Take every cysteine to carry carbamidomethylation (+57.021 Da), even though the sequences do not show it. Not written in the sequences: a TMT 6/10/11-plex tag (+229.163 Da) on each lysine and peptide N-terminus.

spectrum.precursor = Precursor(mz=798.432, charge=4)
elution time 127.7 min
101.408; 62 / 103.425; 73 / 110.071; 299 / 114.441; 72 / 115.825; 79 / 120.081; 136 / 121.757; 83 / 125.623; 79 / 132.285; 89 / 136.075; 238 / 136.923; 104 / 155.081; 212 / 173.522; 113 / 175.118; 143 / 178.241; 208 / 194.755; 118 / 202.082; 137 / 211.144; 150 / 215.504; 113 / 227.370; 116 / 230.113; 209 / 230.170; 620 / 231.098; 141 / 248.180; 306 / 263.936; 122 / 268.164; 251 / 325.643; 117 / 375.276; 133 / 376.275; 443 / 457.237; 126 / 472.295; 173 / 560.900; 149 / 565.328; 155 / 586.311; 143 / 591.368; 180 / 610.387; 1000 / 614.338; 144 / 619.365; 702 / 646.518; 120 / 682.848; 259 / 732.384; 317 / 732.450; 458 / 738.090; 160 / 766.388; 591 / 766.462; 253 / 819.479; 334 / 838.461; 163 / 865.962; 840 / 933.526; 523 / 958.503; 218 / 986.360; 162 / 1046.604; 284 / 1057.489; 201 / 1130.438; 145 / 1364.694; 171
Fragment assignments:
  110.071 H immonium
  120.081 F immonium
  155.081 internal-PG
  202.082 internal-SN
  230.113 internal-TQ
  230.170 tag ion
  268.164 internal-PGI
  376.275 y1
  457.237 internal-NITQ
  472.295 b2
  591.368 a3
  610.387 y3
  619.365 b3
  682.848 y9^2
  732.384 y10^2
  732.450 b4
  819.479 b5
  865.962 y13^2
  933.526 b6
  958.503 y15^2
  1046.604 b7
  1364.694 y9
Best match: EIFISNITQANPGIVTCLENHPHK [0.99]
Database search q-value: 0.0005
Measured neutral mass: 3189.699 Da
Stretches of unproven order: E1-I2, T8-Q9, A10-N11, P12-I14, T16-H21, P22-H23

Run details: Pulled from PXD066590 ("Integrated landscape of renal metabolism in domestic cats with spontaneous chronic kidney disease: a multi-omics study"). Sample from Felis catus. Sample details: material: kidney cortex. Proteins were proteolysed with trypsin. Mass spectrometer used: Orbitrap Fusion Lumos.